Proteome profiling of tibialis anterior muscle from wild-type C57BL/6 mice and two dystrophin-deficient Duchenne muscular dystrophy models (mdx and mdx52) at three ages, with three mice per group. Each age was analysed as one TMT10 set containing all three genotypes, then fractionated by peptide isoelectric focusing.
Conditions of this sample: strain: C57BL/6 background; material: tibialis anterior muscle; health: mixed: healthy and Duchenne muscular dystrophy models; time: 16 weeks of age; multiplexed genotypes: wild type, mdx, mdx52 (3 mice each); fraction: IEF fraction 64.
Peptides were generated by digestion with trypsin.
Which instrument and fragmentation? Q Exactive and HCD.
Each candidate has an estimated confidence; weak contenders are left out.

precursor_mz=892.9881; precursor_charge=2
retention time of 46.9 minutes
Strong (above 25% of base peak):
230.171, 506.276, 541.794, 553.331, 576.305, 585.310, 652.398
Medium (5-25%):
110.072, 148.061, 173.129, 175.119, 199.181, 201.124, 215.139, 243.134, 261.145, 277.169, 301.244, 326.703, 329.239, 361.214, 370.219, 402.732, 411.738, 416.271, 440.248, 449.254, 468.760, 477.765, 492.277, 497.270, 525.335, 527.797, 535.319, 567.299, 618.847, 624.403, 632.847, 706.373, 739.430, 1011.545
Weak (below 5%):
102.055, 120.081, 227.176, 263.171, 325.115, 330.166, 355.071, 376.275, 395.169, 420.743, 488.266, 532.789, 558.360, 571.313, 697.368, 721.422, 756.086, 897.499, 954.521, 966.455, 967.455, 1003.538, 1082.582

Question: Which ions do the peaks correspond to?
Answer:
  102.06 imm E
  110.07 imm H
  148.06 y1
  173.13 internal SL-CO
  199.18 internal LL-CO
  201.12 internal SL
  227.18 internal LL
  230.17 whole tag
  243.13 y2-H2O
  261.15 y2
  301.24 a1
  329.24 b1
  330.17 internal SLE
  416.27 b2
  468.76 b8-H2O++
  477.77 b8++
  497.27 b9-H2O++
  506.28 b9++
  525.34 a3
  532.79 b10-H2O++
  535.32 b3-H2O
  541.79 b10++
  553.33 b3
  576.31 b11-H2O++
  585.31 b11++
  624.40 a4
  632.85 b12-H2O++
  652.40 b4
  697.37 b13-H2O++
  706.37 b13++
  721.42 b5-H2O
  739.43 b5
  897.50 b7
  954.52 b8
  1011.55 b9
  1082.58 b10

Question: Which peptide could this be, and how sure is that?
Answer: [TMT6plex]-VSHVSTGGGASLELLE
Confidence in the match: 99%